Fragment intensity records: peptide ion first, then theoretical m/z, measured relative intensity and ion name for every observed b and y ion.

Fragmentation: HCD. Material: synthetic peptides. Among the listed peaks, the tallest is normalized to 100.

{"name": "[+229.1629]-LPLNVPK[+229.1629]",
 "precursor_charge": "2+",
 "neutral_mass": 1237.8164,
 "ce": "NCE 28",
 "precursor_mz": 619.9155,
 "masses": [343.2543, 376.2757, 440.3070, 448.7920, 473.3285, 553.3911, 572.3969, 667.4340, 686.4398, 766.5024, 799.5239, 896.5767],
 "heights": [100, 1, 1, 11, 36, 3, 4, 4, 4, 9, 1, 38],
 "assignment": ["b1", "y1", "b2", "y6^2+", "y2", "b3", "y3", "b4", "y4", "b5", "y5", "y6"]}

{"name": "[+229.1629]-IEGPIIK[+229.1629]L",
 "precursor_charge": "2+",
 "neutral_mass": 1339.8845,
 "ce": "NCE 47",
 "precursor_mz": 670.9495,
 "masses": [343.2543, 472.2969, 489.3598, 529.3184, 602.4438, 605.4022, 626.3711, 715.5280, 739.4551, 812.5807, 852.5392, 869.6022, 998.6448],
 "heights": [100, 97, 83, 68, 43, 4, 26, 3, 53, 10, 15, 18, 9],
 "assignment": ["b1", "b2", "y2", "b3", "y3", "b7^2+", "b4", "y4", "b5", "y5", "b6", "y6", "y7"]}

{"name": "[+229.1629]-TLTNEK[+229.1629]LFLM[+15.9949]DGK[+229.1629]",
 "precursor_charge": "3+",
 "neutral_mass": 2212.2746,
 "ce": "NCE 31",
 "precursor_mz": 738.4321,
 "masses": [331.2179, 348.1834, 376.2757, 404.7254, 433.2972, 444.3019, 545.3496, 548.3242, 573.3502, 629.8922, 659.3926, 695.3596, 703.4264, 713.4306, 759.9684, 777.9519, 788.4351, 808.4436, 833.4861, 834.9734, 885.4973, 890.9996, 942.0392, 955.5120, 1068.5961, 1258.7771, 1405.8456, 1518.9296],
 "heights": [16, 1, 7, 2, 100, 12, 7, 19, 29, 53, 5, 17, 75, 14, 53, 3, 14, 16, 11, 6, 12, 62, 12, 13, 4, 2, 2, 2],
 "assignment": ["b1", "y4^2+", "y1", "y5^2+", "y2", "b2", "b3", "y3", "b6^2+", "b7^2+", "b4", "y4", "b8^2+", "y8^2+", "b9^2+", "y9^2+", "b5", "y5", "b10^2+", "y10^2+", "y11^2+", "b11^2+", "y12^2+", "y6", "y7", "b7", "b8", "b9"]}

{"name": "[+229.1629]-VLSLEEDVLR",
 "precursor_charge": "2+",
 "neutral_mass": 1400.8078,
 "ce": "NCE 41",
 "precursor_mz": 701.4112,
 "masses": [175.1190, 288.2030, 329.2386, 387.2714, 442.3227, 502.2984, 529.3547, 631.3409, 642.4388, 760.3835, 771.4814, 873.4677, 900.5240, 960.4996, 1015.5509, 1073.5837, 1114.6193],
 "heights": [100, 14, 68, 95, 34, 23, 42, 21, 30, 7, 34, 7, 12, 23, 74, 32, 7],
 "assignment": ["y1", "y2", "b1", "y3", "b2", "y4", "b3", "y5", "b4", "y6", "b5", "y7", "b6", "y8", "b7", "y9", "b8"]}

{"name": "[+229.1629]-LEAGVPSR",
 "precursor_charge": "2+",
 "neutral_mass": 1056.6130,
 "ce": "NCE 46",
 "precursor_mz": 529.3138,
 "masses": [175.1190, 262.1510, 343.2543, 359.2037, 458.2722, 472.2969, 515.2936, 543.3340, 586.3307, 600.3555, 699.4238, 715.3734],
 "heights": [56, 3, 26, 29, 4, 40, 7, 34, 28, 100, 16, 11],
 "assignment": ["y1", "y2", "b1", "y3", "y4", "b2", "y5", "b3", "y6", "b4", "b5", "y7"]}